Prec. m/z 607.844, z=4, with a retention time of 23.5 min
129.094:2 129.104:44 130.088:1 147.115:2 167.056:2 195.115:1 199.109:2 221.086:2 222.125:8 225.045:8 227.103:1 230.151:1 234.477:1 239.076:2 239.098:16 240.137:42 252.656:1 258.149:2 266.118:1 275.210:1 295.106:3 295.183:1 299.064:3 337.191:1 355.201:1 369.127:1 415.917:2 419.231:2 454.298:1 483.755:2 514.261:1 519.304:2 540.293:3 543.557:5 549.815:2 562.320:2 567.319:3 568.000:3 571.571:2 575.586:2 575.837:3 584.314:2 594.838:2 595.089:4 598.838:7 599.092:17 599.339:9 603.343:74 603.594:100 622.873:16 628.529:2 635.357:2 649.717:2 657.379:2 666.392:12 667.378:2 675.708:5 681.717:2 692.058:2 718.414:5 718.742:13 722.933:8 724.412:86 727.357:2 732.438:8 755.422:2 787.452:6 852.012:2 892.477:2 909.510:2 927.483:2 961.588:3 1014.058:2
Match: EKPEKDKEISPSVTKKNTNKK - 99%
Modified residues: none
Calculated monoisotopic mass: 2427.3333 Da
Explained intensity: 74%
Bond coverage: 12 of 20
Source protein: RING1 and YY1-binding protein (RYBP, Q8N488)
Position in protein: 90-110
Precursor neutral mass: 2427.347 Da
Stretches of unproven order: E4-D6, P11-V13, T14-K15, K16-N19
Peaks accounted for:
- 147.115: y1
- 275.210: y2
- 732.438: y6
- 961.588: y8
- 622.873: y11(2+)
- 666.392: y12(2+)
- 722.933: y13(2+)
- 787.452: y14(2+)
- 568.000: y15(3+)
- 692.058: y18(3+)
- 724.412: y19(3+)
- 543.557: y19(4+)
- 575.586: y20(4+)
- 258.149: b2
- 355.201: b3
- 727.357: b6
- 129.104: y1-18
- 130.088: y1-17
- 657.379: y12-18(2+)
- 240.137: b2-18
- 337.191: b3-18
- 419.231: b7-18(2+)
- 483.755: b8-18(2+)
- 540.293: b9-18(2+)
- 584.314: b10-17(2+)
- 230.151: a2
- 603.343: p-18(4+)
- 603.594: p-17(4+)
- 199.109: internal-PE-28
- 227.103: internal-PE
- 575.837: y20(4+) 13C

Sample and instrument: The origin of the sample is Homo sapiens. Digested with trypsin. Peptide fragmentation: HCD.